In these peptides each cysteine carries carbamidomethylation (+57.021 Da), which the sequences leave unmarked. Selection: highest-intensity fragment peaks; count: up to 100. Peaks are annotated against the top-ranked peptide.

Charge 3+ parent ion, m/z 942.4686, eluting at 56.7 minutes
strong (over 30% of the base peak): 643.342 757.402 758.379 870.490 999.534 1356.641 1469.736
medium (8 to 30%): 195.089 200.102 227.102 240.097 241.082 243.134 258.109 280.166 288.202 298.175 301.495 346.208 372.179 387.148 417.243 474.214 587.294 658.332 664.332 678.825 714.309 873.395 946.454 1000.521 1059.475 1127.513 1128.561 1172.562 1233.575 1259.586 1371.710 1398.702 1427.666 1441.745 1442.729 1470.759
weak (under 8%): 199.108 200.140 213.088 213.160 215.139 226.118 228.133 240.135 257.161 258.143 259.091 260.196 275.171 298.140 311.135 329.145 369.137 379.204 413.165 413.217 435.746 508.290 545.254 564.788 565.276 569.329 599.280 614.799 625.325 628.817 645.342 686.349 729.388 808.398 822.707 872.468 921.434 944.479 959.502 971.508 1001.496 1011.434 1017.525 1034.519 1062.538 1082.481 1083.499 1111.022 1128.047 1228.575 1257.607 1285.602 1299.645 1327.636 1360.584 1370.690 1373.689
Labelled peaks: [(275.171, "y2 +QK"), (346.208, "y3 +A"), (417.243, "y4 +A"), (643.342, "y6 +PE"), (758.379, "y7 +D"), (873.395, "y8 +D"), (1059.475, "y9 +W"), (1172.562, "y10 +L"), (1259.586, "y11 +S"), (1356.641, "y12 +P"), (678.825, "y12²⁺"), (1427.666, "y13 +A"), (474.214, "b4"), (587.294, "b5 +I"), (658.332, "b6 +A"), (757.402, "b7 +V"), (379.204, "b7²⁺"), (870.490, "b8 +L"), (435.746, "b8²⁺"), (999.534, "b9 +E"), (1128.561, "b10 +E"), (564.788, "b10²⁺"), (628.817, "b11²⁺ +Q"), (664.332, "b12²⁺ +A"), (1398.702, "b13 +A"), (1469.736, "b14 +A"), (1034.519, "b19²⁺"), (257.161, "y2-H2O"), (258.143, "y2-NH3"), (625.325, "y6-H2O"), (1083.499, "b20-NH3²⁺"), (1441.745, "a14"), (199.108, "internal PE-CO"), (200.102, "internal QA"), (213.088, "internal DP"), (213.160, "internal VL"), (215.139, "internal LE-CO"), (227.102, "internal PE"), (240.097, "internal EQ-H2O"), (240.135, "internal AAP"), (241.082, "internal EE-H2O"), (243.134, "internal LE"), (258.109, "internal EQ"), (259.091, "internal EE"), (280.166, "internal PSL-H2O"), (298.140, "internal PEA"), (298.175, "internal PSL"), (311.135, "internal EQA-H2O"), (329.145, "internal EQA"), (369.137, "internal EEQ-H2O"), (372.179, "internal LEE"), (387.148, "internal EEQ"), (413.165, "internal DPEA"), (599.280, "internal PSLWD"), (714.309, "internal PSLWDD")]
Possible identities:
#1 MRADIAVLEEQAAAPSLWDDPEAAQK, secure, 99%
Formula: C122H193N33O42S | Theoretical neutral mass: 2824.3702 Da | Error: +4.9 ppm | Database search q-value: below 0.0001 | Measured neutral mass: 2824.384 Da | Residues the ladder does not order: M1-D4, P21-E22, Q25-K26

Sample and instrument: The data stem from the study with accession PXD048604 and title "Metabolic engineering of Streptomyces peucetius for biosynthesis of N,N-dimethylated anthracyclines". The specimen is from Streptomyces peucetius subsp. caesius. For digestion, trypsin was used. Fragmentation by HCD; spectra measured on Q Exactive HF.